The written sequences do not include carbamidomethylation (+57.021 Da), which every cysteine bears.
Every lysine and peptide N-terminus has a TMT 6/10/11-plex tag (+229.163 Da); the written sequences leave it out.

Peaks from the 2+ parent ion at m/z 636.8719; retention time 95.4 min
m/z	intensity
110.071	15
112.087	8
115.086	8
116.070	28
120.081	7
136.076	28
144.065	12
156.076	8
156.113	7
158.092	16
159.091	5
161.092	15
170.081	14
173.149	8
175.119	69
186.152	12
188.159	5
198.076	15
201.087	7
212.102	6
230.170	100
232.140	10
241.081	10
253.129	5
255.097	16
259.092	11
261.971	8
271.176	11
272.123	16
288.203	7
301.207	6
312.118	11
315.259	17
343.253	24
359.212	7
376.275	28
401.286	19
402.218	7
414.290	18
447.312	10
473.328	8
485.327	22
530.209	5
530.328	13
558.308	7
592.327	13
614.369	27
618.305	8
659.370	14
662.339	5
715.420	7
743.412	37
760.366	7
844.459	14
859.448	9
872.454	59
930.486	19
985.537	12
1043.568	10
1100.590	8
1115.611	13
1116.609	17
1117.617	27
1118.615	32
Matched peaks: 175.119: y1, 288.203: y2, 401.286: y3, 530.328: y4, 659.370: y5, 859.448: y7, 930.486: y8, 343.253: b1, 414.290: b2, 485.327: b3, 614.369: b4, 743.412: b5, 872.454: b6, 985.537: b7, 158.092: y1-NH3, 271.176: y2-NH3, 315.259: a1, 715.420: a5, 844.459: a6, 272.123: int. AAE, 112.087: immonium R-NH3, 230.170: whole tag
Top candidate: LAAEQ(deam)ELIR, confident
Modifications: deamidation on Q5
Monoisotopic mass: 1271.7288 Da
Error: +0.3 ppm
Protein match: Plectin (PLEC, Q15149)
Protein positions: 1846-1854
Observed mass: 1271.729 Da
Order not fixed by the main ion series: none

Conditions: Species: Homo sapiens. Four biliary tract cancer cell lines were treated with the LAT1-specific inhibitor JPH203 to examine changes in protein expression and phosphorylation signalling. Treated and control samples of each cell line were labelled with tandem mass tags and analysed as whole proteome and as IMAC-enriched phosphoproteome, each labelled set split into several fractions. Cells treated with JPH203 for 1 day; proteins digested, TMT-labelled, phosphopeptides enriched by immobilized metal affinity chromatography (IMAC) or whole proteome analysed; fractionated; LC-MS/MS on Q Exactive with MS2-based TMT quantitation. Sample details: strain: HuCCT1; material: biliary tract cancer cells; extract: whole proteome. The protein sample was treated with trypsin for digestion. The data come from Q Exactive.